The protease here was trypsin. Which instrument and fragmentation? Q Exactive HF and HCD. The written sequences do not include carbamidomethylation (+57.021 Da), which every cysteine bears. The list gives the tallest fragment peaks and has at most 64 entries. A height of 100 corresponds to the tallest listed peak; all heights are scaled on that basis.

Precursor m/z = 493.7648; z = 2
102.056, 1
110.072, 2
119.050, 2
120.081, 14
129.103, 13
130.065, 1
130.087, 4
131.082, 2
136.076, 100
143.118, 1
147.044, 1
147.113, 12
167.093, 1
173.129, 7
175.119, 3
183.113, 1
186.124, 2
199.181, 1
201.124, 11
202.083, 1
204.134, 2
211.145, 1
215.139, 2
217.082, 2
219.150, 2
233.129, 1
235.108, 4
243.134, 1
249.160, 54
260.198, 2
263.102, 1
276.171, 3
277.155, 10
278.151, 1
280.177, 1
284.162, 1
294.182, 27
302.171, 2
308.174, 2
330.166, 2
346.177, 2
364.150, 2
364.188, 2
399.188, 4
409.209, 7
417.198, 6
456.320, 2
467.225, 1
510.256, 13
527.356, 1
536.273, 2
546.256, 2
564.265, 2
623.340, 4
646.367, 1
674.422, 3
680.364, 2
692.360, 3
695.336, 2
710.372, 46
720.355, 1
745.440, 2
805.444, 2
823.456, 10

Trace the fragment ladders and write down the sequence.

The precursor, m/z 493.7648 with charge state 2+, has neutral mass 985.515 Da.

y-ion ladder, read starting at the C-terminus, from H2O plus a proton (19.018):
y1 147.113: +128.095 = K
y2 294.182: +147.069 = F
y3 409.209: +115.027 = D
y4 510.256: +101.047 = T
y5 623.340: +113.084 = L/I
y6 710.372: +87.032 = S
y7 823.456: +113.084 = L/I
From the final y ion to the whole peptide (MH+): 163.07 = Y

Reading the b ions from the N-terminus, with a proton (1.007) as the start:
b2 277.155: +276.148 = maybe L/I + Y; order not shown
b3 364.188: +87.033 = S

The sequence assigned to this spectrum is YLSLTDFK, and its computed mass is 985.512 Da. The steps do not tell L from I, so the letters chosen there are not shown by the ladders.

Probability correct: 99%
Assignments: {"y1+": 147.113, "y2+": 294.182, "y3+": 409.209, "y4+": 510.256, "y5+": 623.340, "y6+": 710.372, "y7+": 823.456, "b2+": 277.155, "b3+": 364.188, "y1-H2O+": 129.103, "y1-NH3+": 130.087, "y2-H2O+": 276.171, "y6-H2O+": 692.360, "y7-H2O+": 805.444, "b3-H2O+": 346.177, "a2+": 249.160, "internal LS-CO": 173.129, "internal LS-H2O": 183.113, "internal LS": 201.124, "internal LT": 215.139, "internal TD": 217.082, "internal DF-CO": 235.108, "internal DF": 263.102, "internal SLT-H2O": 284.162, "internal SLT": 302.171, "internal LTD": 330.166, "internal TDF": 364.150, "internal SLTD": 417.198, "F immonium": 120.081, "Y immonium": 136.076}